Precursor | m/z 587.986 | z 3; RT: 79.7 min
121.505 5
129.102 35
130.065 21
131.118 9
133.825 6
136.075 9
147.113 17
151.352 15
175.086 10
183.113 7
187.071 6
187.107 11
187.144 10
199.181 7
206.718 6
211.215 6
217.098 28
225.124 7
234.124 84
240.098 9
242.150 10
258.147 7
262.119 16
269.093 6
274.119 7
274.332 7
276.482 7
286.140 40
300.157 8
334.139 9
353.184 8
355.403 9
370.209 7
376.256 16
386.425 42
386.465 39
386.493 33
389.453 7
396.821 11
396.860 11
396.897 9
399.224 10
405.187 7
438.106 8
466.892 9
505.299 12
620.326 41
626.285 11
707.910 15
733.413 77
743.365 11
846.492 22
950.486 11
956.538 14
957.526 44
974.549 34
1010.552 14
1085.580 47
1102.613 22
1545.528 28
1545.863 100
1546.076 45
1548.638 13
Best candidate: NFADVLQQLLDETKK (secure)
Modified residues: none; Backbone bonds with an ion: 9 of 14; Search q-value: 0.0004; From protein: Threonylcarbamoyladenosine tRNA methylthiotransferase MtaB (mtaB, A0A0B7GZC5); Location: 235-249; Measured neutral mass: 1760.936 Da
Marked peaks: 129.102 = y1-H2O | 147.113 = y1 | 234.124 = a2 | 262.119 = b2 | 286.140 = internal ADV | 334.139 = internal FAD | 370.209 = internal LQQ | 376.256 = y3 | 399.224 = internal ADVL | 505.299 = y4 | 620.326 = y5 | 733.413 = y6 | 846.492 = y7 | 956.538 = y8-H2O | 957.526 = y8-NH3 | 974.549 = y8 | 1085.580 = y9-NH3 | 1102.613 = y9

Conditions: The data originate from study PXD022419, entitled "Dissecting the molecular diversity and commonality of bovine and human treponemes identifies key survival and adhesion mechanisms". Conditions of this sample: organism: Treponema phagedenis; material: cell pellet. Cleavage enzyme: trypsin. The experiment used Q Exactive as its mass spectrometer.